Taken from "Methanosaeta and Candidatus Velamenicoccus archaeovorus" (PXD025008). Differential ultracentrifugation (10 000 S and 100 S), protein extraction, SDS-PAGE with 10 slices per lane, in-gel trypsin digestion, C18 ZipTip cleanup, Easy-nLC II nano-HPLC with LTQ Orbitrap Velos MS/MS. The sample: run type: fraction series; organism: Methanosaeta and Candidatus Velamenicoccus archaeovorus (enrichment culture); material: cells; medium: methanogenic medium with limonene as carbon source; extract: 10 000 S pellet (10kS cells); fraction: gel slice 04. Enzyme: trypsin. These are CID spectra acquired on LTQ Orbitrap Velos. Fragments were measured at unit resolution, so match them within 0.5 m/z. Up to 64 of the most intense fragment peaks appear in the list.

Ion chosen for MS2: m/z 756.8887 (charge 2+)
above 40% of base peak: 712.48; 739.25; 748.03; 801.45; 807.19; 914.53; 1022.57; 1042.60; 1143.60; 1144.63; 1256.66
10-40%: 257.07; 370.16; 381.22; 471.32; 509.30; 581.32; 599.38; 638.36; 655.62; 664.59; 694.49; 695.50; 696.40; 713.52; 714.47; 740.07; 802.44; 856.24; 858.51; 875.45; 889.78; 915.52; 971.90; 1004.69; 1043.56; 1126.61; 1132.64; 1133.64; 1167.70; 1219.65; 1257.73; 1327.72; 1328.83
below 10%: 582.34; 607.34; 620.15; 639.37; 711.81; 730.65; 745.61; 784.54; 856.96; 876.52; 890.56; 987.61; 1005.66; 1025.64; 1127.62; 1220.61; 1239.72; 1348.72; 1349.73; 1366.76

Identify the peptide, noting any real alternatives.
NAALTQLYEQSFK, probability 99%

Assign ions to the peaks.
1143.60 [y9]; 801.45 [y6]; 748.03 [parent-H2O 2+]; 914.53 [y7]; 1144.63 [y9 13C]; 1042.60 [y8]; 712.48 [b7]; 1256.66 [y10]; 638.36 [y5]; 802.44 [y6 13C]; 664.59 [y11 2+]; 1043.56 [y8 13C]; 1132.64 [b10]; 875.45 [b8]; 915.52 [y7 13C]; 1257.73 [y10 13C]; 509.30 [y4]; 381.22 [y3]; 370.16 [b4]; 695.50 [b7-NH3]; 257.07 [b3]; 1004.69 [b9]; 1327.72 [y11]; 471.32 [b5]; 599.38 [b6]; 1126.61 [y9-NH3]; 713.52 [b7 13C]; 858.51 [b8-NH3]; 1133.64 [b10 13C]; 1219.65 [b11]; 581.32 [b6-H2O]; 1328.83 [y11 13C]; 694.49 [b7-H2O]; 696.40 [b7-NH3 13C]; 987.61 [b9-NH3]; 1349.73 [b12-NH3]; 639.37 [y5 13C]; 876.52 [b8 13C]; 1005.66 [b9 13C]; 1366.76 [b12]; 1025.64 [y8-NH3]; 1127.62 [y9-NH3 13C]; 1220.61 [b11 13C]; 1239.72 [y10-NH3]; 1348.72 [b12-H2O]

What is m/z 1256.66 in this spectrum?
Ion y10 is the peak at m/z 1256.66: the last 10 residues (LTQLYEQSFK), charge 1+.

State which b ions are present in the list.
b3, b4, b5, b6, b7, b8, b9, b10, b11 and b12.

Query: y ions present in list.
y3, y4, y5, y6, y7, y8, y9, y10 and y11.